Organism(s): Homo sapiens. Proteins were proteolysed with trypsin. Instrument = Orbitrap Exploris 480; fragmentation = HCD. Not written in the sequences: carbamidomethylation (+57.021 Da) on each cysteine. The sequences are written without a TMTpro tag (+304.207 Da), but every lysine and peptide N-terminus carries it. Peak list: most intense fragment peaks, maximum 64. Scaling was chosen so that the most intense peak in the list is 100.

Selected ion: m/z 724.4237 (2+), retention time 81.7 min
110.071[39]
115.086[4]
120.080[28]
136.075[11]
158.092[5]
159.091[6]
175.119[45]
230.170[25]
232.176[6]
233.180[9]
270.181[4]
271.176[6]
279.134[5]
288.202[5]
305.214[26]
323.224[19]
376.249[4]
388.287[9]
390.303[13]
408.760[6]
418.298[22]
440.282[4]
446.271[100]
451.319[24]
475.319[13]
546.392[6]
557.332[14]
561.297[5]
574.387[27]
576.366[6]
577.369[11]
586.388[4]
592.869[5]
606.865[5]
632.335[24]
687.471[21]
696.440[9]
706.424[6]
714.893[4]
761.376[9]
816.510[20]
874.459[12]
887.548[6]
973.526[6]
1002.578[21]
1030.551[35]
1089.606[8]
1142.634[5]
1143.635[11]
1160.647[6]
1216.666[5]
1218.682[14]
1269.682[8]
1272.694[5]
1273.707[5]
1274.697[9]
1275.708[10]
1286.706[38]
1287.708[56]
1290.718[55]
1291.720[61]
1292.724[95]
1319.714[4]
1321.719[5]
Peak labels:
| m/z | ion |
|---|---|
| 158.09 | y1-NH3 |
| 175.12 | y1 |
| 270.18 | int. GVL |
| 271.18 | y2-NH3 |
| 288.20 | y2 |
| 305.21 | whole tag |
| 390.30 | a1 |
| 418.30 | b1 |
| 446.27 | y4 |
| 475.32 | b2 |
| 546.39 | a3 |
| 561.30 | y5 |
| 574.39 | b3 |
| 632.34 | y6 |
| 687.47 | b4 |
| 761.38 | y7 |
| 816.51 | b5 |
| 874.46 | y8 |
| 887.55 | b6 |
| 973.53 | y9 |
| 1002.58 | b7 |
| 1030.55 | y10 |
| 1089.61 | b8 |
| 1142.63 | b9-H2O |
| 1160.65 | b9 |
Top hit: LGVLEADSAIR
Reliability: 0.99
Modified residues: only the fixed ones | Theoretical neutral mass: 1446.8367 Da | Intensity explained: 41% | Cleavages seen: 10 of 10 | Neutral mass: 1446.833 Da | Residues whose order the peaks leave open: none